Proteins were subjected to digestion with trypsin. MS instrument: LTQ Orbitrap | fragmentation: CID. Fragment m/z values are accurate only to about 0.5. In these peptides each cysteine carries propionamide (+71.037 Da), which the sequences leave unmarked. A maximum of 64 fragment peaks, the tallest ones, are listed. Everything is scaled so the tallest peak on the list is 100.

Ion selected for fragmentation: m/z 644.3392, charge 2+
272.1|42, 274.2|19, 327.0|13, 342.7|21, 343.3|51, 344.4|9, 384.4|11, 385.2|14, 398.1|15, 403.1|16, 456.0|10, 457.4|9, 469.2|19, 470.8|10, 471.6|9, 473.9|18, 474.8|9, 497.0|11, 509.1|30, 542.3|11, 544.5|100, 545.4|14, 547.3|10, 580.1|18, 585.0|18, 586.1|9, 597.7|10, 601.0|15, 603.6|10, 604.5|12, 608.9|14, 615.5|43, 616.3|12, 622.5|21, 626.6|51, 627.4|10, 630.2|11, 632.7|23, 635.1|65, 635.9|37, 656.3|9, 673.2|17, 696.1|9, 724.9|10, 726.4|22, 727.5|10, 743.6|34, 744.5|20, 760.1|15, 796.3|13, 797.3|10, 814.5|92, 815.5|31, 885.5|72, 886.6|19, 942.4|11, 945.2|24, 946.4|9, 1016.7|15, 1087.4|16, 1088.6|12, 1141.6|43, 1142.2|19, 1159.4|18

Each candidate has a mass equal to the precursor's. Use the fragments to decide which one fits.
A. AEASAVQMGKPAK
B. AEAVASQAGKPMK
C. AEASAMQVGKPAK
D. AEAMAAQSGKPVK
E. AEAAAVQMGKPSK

AEAMAAQSGKPVK, listed as D. A count of matched b and y ions gives 7 for A, 8 for B, 8 for C, 19 for D and 9 for E.

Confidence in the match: 0.99
What each peak is:
272.1 b_3
343.3 y_3
385.2 b_4-H2O
403.1 b_4
509.1 y_10^2
544.5 y_11^2
608.9 y_12^2
615.5 y_6
616.3 y_6 isotope
635.1 prec-H2O^2
656.3 b_7-NH3
726.4 y_7-NH3
727.5 y_7-NH3 isotope
743.6 y_7
744.5 y_7 isotope
814.5 y_8
815.5 y_8 isotope
885.5 y_9
886.6 y_9 isotope
1016.7 y_10
1141.6 b_12